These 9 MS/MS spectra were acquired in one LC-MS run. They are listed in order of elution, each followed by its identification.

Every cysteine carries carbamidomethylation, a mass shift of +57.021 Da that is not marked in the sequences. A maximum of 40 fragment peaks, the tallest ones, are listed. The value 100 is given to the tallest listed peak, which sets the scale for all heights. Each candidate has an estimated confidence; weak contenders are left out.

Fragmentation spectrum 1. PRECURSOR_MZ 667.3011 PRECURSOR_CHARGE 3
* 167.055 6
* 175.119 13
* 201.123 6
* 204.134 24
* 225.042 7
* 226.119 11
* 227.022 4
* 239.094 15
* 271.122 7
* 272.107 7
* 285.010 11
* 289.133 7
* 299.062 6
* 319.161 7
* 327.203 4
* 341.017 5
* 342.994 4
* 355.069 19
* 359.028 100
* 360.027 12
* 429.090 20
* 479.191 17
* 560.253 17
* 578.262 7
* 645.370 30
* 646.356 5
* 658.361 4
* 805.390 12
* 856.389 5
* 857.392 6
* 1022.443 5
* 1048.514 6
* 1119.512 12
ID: CKTSSECVDKNLVCDGK (high)
Modified residues: only the fixed ones | Protein: CUB domain-containing protein (DPMN_170923, A0A9D4E0A6) | Precursor neutral mass: 1998.881 Da | Order taken from the database: C1-K2, T3-V8, D9-K10, N11-L12, G16-K17
Peak assignments: 204.134 is y2; 479.191 is y4; 560.253 is y5-18; 805.390 is y7; 272.107 is b2-17; 578.262 is y5; 271.122 is b2-18; 319.161 is y3; 289.133 is b2; 1048.514 is y9; 856.389 is y15^2; 327.203 is NLV internal

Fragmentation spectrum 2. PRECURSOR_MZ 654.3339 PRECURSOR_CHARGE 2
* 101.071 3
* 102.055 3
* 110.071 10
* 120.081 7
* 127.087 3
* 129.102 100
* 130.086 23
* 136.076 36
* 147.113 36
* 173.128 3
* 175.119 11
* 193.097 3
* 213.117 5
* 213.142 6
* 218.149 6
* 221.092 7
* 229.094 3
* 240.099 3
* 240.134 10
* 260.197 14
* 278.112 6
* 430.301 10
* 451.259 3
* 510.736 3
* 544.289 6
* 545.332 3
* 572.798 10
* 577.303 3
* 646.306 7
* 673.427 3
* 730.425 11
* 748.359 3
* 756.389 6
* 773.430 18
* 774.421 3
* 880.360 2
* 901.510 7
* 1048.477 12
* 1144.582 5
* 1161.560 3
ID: YGGENNKDGLIK (very high)
Modified residues: none | Protein: Thioredoxin domain-containing protein (DPMN_031692, A0A9D4M3L0) | Precursor neutral mass: 1306.653 Da | Order taken from the database: G9-L10
Peak assignments: 129.102 is y1-18; 136.076 is imm. Y; 147.113 is y1; 130.086 is y1-17; 260.197 is y2; 1048.477 is b10; 430.301 is y4; 572.798 is y11^2; 221.092 is b2; 901.510 is y8; 278.112 is b3; 544.289 is y10^2; 1144.582 is y11; 102.055 is imm. E; 451.259 is y8^2; 229.094 is NN internal; 193.097 is a2; 545.332 is y5; 673.427 is y6; 1161.560 is b11

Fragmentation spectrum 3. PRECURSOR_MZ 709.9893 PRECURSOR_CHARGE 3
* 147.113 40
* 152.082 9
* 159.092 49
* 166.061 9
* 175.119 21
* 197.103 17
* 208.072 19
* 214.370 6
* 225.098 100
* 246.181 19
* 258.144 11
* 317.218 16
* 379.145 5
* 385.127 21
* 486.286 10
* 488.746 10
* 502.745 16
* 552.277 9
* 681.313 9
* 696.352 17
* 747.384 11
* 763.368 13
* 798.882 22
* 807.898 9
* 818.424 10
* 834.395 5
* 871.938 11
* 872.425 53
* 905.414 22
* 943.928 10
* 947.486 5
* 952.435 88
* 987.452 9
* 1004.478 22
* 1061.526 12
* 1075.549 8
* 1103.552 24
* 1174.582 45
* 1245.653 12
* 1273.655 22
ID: SHCFASYATVEEAENTRR (high)
Modified residues: only the fixed ones | Precursor neutral mass: 2126.946 Da | Order taken from the database: S1-H2, S6-T9, E11-R17
Peak assignments: 225.098 is b2; 952.435 is y16^2; 872.425 is y15^2; 1103.552 is y9; 1004.478 is y8; 798.882 is y14^2; 385.127 is b3; 175.119 is y1; 197.103 is a2; 502.745 is y8^2; 763.368 is y13^2; 943.928 is y16-17^2; 987.452 is y8-17; 552.277 is y9^2; 379.145 is CFA internal

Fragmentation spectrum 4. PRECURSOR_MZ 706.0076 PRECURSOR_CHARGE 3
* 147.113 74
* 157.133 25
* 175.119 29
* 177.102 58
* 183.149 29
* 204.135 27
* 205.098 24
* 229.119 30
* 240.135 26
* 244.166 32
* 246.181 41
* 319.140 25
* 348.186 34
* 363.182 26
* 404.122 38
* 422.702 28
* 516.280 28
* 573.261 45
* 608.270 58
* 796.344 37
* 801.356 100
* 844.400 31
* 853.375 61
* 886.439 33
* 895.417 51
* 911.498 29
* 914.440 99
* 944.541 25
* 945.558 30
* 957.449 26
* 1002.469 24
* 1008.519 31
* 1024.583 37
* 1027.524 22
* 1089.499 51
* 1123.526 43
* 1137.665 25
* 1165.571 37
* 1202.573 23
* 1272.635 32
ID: SVDRDPMLLSGTHVMEGSGK (very high)
Modified residues: none | Protein: Cation-transporting P-type ATPase N-terminal domain-containing protein (DPMN_121501, A0A9D4JTL6) | Precursor neutral mass: 2115.001 Da | Order taken from the database: S1-D5, P6-M7, G11-T12, H13-V14, M15-E16, G17-S18
Peak assignments: 801.356 is b7; 914.440 is b8; 147.113 is y1; 608.270 is y6; 1089.499 is y11; 573.261 is b5; 348.186 is y4; 886.439 is a8; 1272.635 is b12; 844.400 is y8; 422.702 is y8^2; 204.135 is y2; 1002.469 is y10; 1202.573 is y12; 1027.524 is b9

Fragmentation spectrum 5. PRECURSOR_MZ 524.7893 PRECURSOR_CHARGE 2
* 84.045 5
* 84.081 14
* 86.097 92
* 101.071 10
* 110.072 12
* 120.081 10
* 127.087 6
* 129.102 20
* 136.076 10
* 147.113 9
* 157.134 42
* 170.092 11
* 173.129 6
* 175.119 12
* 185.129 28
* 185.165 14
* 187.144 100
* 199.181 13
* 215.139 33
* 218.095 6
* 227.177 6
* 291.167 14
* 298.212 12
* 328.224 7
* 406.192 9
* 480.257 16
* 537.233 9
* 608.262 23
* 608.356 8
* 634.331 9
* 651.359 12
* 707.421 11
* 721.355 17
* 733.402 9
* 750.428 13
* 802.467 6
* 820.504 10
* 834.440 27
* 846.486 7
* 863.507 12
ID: TILIAMDGSK (very high)
Modified residues: none | Precursor neutral mass: 1047.564 Da | Order taken from the database: T1-I2, I4-A5, G8-S9
Peak assignments: 187.144 is a2; 86.097 is imm. L/I; 157.134 is IA-28 internal; 215.139 is b2; 185.129 is IA internal; 834.440 is y8; 129.102 is y1-18; 721.355 is y7; 291.167 is y3; 84.081 is imm. K-17; 199.181 is IL-28 internal; 298.212 is LIA internal; 406.192 is y4; 537.233 is y5; 147.113 is y1; 328.224 is b3; 227.177 is IL internal

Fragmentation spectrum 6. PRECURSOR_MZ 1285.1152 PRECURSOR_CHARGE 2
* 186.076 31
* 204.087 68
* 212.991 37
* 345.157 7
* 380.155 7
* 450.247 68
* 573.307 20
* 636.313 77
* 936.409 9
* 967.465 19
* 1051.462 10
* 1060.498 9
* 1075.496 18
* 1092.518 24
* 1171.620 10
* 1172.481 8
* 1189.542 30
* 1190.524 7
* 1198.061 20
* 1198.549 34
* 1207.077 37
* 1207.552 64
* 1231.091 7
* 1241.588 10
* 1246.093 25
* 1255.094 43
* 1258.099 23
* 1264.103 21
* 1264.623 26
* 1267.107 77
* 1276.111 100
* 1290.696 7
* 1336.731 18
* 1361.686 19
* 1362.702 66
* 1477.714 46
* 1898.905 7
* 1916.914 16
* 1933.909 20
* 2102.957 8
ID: ACLVSLGYNIRDDRQGDADFQR (high)
Modified residues: only the fixed ones | Protein: F-actin cross-linking protein (DPMN_090261, A0A9D4KXE1) | Precursor neutral mass: 2568.216 Da | Order taken from the database: A1-L3, V4-D12, Q15-D17, A18-D19, F20-Q21
Peak assignments: 1276.111 is precursor-18^2; 636.313 is y5; 450.247 is y3; 1362.702 is b12; 1207.552 is y10; 1477.714 is b13; 1189.542 is y10-18; 1092.518 is y9; 1933.909 is b17; 1198.061 is b21^2; 967.465 is b17^2; 1075.496 is y9-17; 1916.914 is b17-17; 1060.498 is b19^2; 936.409 is y8; 2102.957 is b19-17; 1190.524 is y10-17; 345.157 is b3

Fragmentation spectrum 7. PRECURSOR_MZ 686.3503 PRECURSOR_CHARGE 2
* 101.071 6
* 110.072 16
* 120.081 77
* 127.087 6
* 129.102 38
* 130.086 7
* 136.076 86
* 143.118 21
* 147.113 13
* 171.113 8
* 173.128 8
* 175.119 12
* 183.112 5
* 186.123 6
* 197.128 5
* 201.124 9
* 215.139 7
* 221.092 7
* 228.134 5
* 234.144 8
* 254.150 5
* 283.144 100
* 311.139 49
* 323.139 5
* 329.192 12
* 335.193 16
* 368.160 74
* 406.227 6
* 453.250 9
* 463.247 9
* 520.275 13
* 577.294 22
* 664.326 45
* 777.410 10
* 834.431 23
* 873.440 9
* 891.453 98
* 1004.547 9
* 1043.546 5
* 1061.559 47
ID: FYGIGGLSGGGATSK (very high)
Modified residues: none | Protein: galactosylceramidase (DPMN_066583, A0A9D3YXM8) | Precursor neutral mass: 1370.686 Da | Order taken from the database: F1-Y2
Peak assignments: 283.144 is a2; 891.453 is y11; 136.076 is imm. Y; 120.081 is imm. F; 368.160 is b3; 311.139 is b2; 1061.559 is y13; 664.326 is y8; 129.102 is y1-18; 834.431 is y10; 577.294 is y7; 143.118 is GI-28 internal; 335.193 is y3; 147.113 is y1; 520.275 is y6; 777.410 is y9; 873.440 is y11-18; 463.247 is y5; 201.124 is LS internal; 234.144 is y2; 173.128 is LS-28 internal; 171.113 is GI internal; 130.086 is y1-17; 221.092 is YG internal; 406.227 is y4; 183.112 is LS-18 internal; 228.134 is GIG internal; 1043.546 is y13-18

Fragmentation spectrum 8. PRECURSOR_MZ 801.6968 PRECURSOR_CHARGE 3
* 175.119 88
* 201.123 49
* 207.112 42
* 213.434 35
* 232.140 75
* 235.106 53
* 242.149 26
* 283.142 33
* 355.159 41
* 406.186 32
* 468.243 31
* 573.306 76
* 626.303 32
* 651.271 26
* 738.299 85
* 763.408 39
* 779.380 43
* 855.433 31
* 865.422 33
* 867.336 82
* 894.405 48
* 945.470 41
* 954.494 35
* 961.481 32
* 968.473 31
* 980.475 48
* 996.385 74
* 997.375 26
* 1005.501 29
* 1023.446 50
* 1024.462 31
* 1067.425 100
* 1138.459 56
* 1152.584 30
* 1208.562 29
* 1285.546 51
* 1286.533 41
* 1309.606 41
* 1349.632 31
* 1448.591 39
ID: IQNSVGQQVYFAAEESDMCAR (high)
Modified residues: only the fixed ones | Protein: Phospholipid scramblase (DPMN_157694, A0A9D4ILA2) | Precursor neutral mass: 2402.069 Da | Order taken from the database: I1-Q2, S4-Q8, F11-A13, E14-M18, C19-A20
Peak assignments: 175.119 is y1; 1286.533 is y11; 954.494 is b9; 406.186 is y3; 855.433 is b8; 1024.462 is y18^2; 997.375 is y8; 242.149 is b2
Probable co-eluting peptide: DLFHPEQLITGKEDAANNYAR, charge 3, m/z 801.40; its peaks: 779.380 is y7; 894.405 is y8; 1023.446 is y9; 1208.562 is y11

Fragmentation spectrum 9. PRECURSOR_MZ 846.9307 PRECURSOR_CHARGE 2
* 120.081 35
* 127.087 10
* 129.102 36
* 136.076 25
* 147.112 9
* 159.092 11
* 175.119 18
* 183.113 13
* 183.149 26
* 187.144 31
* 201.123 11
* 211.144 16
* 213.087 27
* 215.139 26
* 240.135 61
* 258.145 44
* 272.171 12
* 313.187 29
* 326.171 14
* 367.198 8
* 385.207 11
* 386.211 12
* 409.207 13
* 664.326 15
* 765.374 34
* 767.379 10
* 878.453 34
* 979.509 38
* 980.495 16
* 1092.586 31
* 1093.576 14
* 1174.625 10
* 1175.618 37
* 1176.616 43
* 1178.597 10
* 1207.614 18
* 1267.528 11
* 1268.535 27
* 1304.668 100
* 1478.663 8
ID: LSGMPDLTLTFMNPR (high)
Modified residues: none | Protein: MHD domain-containing protein (DPMN_056118, A0A9D4HR79) | Precursor neutral mass: 1691.847 Da | Order taken from the database: L1-S2, F11-M12
Peak assignments: 1304.668 is y11; 240.135 is b3-18; 258.145 is b3; 979.509 is y8; 120.081 is imm. F; 878.453 is y7; 765.374 is y6; 1092.586 is y9; 187.144 is LT-28 internal; 213.087 is PD internal; 215.139 is LT internal; 175.119 is y1; 1207.614 is y10; 664.326 is y5; 326.171 is PDL internal; 183.113 is b2-18; 386.211 is y3; 272.171 is y2; 201.123 is b2

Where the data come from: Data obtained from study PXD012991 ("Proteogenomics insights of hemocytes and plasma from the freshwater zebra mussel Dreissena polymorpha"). The sample was prepared from Dreissena polymorpha. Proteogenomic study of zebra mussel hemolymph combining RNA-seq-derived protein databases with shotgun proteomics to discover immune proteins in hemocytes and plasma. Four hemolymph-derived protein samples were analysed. The peptides result from digestion with trypsin. Instrument | Q Exactive.